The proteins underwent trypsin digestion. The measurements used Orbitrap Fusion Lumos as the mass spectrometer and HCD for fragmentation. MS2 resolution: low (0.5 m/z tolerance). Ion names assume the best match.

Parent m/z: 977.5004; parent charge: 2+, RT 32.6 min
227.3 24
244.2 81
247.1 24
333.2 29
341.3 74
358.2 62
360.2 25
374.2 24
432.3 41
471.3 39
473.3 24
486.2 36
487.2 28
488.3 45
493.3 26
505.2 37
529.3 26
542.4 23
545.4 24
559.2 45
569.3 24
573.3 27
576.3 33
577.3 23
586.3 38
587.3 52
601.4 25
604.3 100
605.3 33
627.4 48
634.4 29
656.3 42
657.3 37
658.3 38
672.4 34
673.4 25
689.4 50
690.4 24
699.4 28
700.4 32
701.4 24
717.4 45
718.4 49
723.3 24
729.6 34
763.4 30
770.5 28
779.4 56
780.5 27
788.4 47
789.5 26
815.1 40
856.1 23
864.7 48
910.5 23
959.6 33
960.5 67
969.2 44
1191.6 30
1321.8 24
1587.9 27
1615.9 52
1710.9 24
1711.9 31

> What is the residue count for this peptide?
17 residues in total.

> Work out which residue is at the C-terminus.
Residue: lysine (K).

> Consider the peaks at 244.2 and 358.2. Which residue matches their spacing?
The gap amounts to 114.0; the matching residue is asparagine (N) at residue mass 114.0.

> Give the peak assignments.
227.3: b2+
244.2: y2+
358.2: y3+
471.3: y4+
627.4: b11++
634.4: b6+
729.6: y12++
763.4: b7+
815.1: y14++
864.7: y15++
910.5: b8+
1191.6: y10+
1710.9: b15+
1711.9: b15+ 13C

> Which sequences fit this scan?
IIVGNHEFIDDETLNPK, very high, 99%

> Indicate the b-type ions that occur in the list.
b2, b6, b7, b8, b11 and b15.

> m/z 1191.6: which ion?
The m/z 1191.6 peak is y10+, meaning the last 10 residues (FIDDETLNPK), charge 1+.